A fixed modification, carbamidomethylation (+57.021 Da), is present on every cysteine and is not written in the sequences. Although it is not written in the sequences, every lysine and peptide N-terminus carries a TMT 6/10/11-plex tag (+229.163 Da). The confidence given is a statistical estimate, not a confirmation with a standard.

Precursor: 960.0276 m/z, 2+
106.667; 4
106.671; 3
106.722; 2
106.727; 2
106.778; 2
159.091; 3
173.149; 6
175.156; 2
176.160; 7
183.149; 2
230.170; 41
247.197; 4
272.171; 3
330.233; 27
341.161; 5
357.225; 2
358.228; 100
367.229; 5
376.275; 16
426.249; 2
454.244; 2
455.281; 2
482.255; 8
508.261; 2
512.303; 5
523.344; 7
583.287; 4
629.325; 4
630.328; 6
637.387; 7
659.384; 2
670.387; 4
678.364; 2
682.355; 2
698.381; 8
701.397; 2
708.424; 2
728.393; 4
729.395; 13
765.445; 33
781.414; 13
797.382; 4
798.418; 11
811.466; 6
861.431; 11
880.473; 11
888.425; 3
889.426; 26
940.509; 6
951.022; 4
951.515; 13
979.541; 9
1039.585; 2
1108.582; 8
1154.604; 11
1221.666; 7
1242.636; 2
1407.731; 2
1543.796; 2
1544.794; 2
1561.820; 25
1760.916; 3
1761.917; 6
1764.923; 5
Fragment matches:
imm. W 159.09
intact tag 230.17
a1 330.23
int. PGW 341.16
b1 358.23
y1 376.28
int. PGWL 454.24
b2 455.28
b3 512.30
y2 523.34
int. PGWLE 583.29
y3 637.39
a4 670.39
int. PGWLEV 682.36
b4 698.38
y4 708.42
y5 765.45
y12(2+) 781.41
b5 811.47
y6 880.47
b6 940.51
prec-18(2+) 951.02
prec-17(2+) 951.52
y7 979.54
b7 1039.59
y8 1108.58
b8 1154.60
y9 1221.67
y12-17 1544.79
y12 1561.82
Proposed peptide: QPGWLEVDGANFK
P(correct): 99%
Mods: only the fixed ones; Theoretical neutral mass: 1918.0354 Da; Matched intensity: 70%; Cleavages seen: 12 of 12; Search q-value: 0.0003; Species: Oceanidesulfovibrio marinus; Neutral mass: 1918.041 Da; Residues the ladder does not order: none

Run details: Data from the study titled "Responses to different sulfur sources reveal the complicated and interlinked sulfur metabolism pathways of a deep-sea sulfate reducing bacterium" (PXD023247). The sample is from Oceanidesulfovibrio marinus. Experimental condition: run type: fraction series; strain: CS1; material: cells. Cleavage enzyme: trypsin. The spectra come from Q Exactive Plus, and fragmentation was by HCD.